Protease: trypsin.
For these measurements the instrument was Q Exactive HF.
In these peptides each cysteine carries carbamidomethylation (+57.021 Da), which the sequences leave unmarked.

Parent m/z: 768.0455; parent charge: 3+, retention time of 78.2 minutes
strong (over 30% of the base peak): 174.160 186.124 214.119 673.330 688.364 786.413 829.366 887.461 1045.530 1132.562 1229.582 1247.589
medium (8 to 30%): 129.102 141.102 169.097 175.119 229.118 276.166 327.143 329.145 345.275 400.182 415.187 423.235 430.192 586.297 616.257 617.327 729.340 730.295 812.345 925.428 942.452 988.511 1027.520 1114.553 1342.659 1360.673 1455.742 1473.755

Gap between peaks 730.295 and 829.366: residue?
The two peaks differ by 99.071; this matches valine (V), residue mass 99.068.

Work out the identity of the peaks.
175.119  y1 +R
276.166  y2 +T
423.235  y3 +F
586.297  y4 +Y
673.330  y5 +S
786.413  y6 +I
887.461  y7 +T
988.511  y8 +T
1045.530  y9 +G
1132.562  y10 +S
1247.589  y11 +D
1360.673  y12 +L
1473.755  y13 +L
214.119  b2 +NV
329.145  b3 +D
400.182  b4 +A
616.257  b6 +N[Deamidated]T
730.295  b7 +N
829.366  b8 +V
942.452  b9 +L
1027.520  y9-H2O
1114.553  y10-H2O
1229.582  y11-H2O
1342.659  y12-H2O
1455.742  y13-H2O
812.345  b8-NH3
925.428  b9-NH3
186.124  a2
229.118  internal LD
430.192  internal N[Deamidated]TNV

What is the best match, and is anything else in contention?
NVDAN[Deamidated]TNVLLDSGTTISYFTR 90%